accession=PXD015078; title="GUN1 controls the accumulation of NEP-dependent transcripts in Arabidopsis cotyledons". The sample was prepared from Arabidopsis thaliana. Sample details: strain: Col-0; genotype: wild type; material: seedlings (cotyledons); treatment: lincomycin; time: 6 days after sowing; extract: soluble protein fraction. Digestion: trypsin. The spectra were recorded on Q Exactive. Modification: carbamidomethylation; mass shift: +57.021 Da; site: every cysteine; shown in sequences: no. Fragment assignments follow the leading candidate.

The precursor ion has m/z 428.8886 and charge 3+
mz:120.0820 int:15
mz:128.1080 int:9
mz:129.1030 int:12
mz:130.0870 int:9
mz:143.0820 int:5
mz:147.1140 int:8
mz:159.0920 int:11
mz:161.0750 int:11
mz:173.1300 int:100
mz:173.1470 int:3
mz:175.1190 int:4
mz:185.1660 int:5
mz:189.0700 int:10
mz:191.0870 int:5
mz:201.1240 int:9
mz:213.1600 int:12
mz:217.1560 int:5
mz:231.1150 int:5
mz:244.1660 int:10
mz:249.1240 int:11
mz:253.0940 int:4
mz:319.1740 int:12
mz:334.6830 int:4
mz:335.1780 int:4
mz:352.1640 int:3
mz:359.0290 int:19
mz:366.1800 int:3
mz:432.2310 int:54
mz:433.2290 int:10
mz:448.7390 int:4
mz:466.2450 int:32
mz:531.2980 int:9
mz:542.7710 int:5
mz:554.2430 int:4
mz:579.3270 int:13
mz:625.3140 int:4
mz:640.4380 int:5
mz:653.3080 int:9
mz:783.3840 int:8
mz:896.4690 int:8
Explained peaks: {"147.1140": "y1 +K", "335.1780": "y3 +GM", "432.2310": "y4 +P", "531.2980": "y5 +V", "334.6830": "y6^2+ +H", "783.3840": "y7 +D", "896.4690": "y8 +I", "448.7390": "y8^2+", "542.7710": "y10^2+ +GM", "201.1240": "b2 +SI", "129.1030": "y1-H2O", "130.0870": "y1-NH3", "173.1300": "a2", "161.0750": "int(GM-CO)", "189.0700": "int(GM)", "253.0940": "int(DH)", "352.1640": "int(DHV)", "366.1800": "int(IDH)"}
Suggested sequence: SIGMIDHVPGMK
Match confidence: 0.99
Mods: none
Formula: C55H93N15O16S2
Error: +5.7 ppm
Bond coverage: 8 of 11
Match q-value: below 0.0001
Organism: Arabidopsis thaliana